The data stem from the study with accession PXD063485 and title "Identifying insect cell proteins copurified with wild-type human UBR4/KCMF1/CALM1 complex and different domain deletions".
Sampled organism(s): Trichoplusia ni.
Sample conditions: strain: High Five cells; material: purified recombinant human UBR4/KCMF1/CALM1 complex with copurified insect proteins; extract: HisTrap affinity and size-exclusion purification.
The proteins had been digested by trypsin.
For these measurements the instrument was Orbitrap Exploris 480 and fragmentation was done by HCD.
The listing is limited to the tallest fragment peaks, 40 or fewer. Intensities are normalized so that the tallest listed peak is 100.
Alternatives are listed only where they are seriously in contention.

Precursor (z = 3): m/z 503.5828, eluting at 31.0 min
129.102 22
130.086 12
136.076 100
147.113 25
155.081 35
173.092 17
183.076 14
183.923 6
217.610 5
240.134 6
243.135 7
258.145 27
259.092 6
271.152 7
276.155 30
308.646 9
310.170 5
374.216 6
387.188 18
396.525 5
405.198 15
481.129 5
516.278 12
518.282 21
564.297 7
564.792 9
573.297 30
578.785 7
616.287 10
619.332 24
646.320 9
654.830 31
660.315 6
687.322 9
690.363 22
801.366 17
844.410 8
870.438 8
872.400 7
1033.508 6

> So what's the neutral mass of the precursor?
Subtract 1.00728 from the m/z and multiply the result by 3: 1507.727 Da.

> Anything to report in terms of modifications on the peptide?
No modification to report.

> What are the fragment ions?
y1 +K = 147.113, y2 +E = 276.155, y3 +E = 405.198, y4 +L = 518.282, y5 +T = 619.332, y5^2 = 310.170, y6 +A = 690.363, y9^2 +RAN = 516.278, y10^2 +N = 573.297, y11^2 +Y = 654.830, y1-H2O = 129.102, y1-NH3 = 130.086, y2-H2O = 258.145, y3-H2O = 387.188, y10-H2O^2 = 564.297, y10-NH3^2 = 564.792, y11-NH3^2 = 646.320, b2-H2O = 183.076, b5-H2O = 616.287, b5-H2O^2 = 308.646, b6-H2O = 687.322, b7-H2O = 801.366, b8-H2O = 872.400, a2 = 173.092, LE internal = 243.135, EE internal = 259.092, NR internal = 271.152, imm. Y = 136.076

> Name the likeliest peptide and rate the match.
1. EAYNRANATLEEK: 0.99

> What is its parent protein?
Structural maintenance of chromosomes protein (LOC113499145, A0A7E5W3U5), residues 514 to 526.

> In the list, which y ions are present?
y1, y2, y3, y4, y5, y6, y9, y10 and y11.